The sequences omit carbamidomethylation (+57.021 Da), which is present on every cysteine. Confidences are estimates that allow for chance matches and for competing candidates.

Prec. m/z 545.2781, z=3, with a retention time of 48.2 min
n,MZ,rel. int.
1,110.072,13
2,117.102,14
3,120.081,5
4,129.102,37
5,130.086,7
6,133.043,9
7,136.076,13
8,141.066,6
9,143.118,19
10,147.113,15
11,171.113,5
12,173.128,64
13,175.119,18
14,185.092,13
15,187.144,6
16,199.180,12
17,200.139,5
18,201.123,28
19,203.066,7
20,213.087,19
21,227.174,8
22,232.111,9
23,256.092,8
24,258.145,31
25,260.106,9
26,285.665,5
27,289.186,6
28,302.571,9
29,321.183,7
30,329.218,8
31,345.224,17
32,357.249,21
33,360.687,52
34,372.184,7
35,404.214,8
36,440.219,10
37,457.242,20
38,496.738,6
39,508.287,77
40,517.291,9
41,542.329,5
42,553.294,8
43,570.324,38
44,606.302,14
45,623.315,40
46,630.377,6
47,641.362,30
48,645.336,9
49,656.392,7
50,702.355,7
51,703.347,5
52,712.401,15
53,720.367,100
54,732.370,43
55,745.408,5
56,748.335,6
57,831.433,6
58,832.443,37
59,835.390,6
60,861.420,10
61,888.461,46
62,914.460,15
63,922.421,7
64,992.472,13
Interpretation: KAEQLAASDPDYGLR (99%)
Chemical formula: C70H112N20O25 | Calculated monoisotopic mass: 1632.8107 Da | Error: +1.1 ppm | Intensity explained: 50% | Cleavages seen: 11 of 14 | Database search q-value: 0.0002 | Source protein: Catalase core domain-containing protein (GEV33_012579, A0A8J6H8U8) | Residues: 245-259 | Residues whose order the peaks leave open: K1-A2, E3-Q4, G13-L14
Peak identities: 175.119 = y1; 345.224 = y3; 508.287 = y4; 623.315 = y5; 720.367 = y6; 360.687 = y6^2+; 835.390 = y7; 922.421 = y8; 200.139 = b2; 457.242 = b4; 570.324 = b5; 285.665 = b5^2+; 641.362 = b6; 321.183 = b6^2+; 712.401 = b7; 914.460 = b9; 702.355 = y6-18; 703.347 = y6-17; 440.219 = b4-17; 553.294 = b5-17; 542.329 = a5; 143.118 = int. GL-28; 171.113 = int. GL; 185.092 = int. DP-28; 203.066 = int. SD; 213.087 = int. DP; 136.076 = Y immonium

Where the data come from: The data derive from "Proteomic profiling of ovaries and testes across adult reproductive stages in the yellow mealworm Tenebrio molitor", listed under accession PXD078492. The sample was prepared from Tenebrio molitor. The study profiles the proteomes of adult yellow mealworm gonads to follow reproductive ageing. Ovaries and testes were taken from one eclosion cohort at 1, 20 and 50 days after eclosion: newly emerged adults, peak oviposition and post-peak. Experimental condition: material: ovary; time: 1 days post-eclosion. Protein digestion was performed with trypsin. The fragmentation method was HCD, and the measurements were made on Q Exactive HF.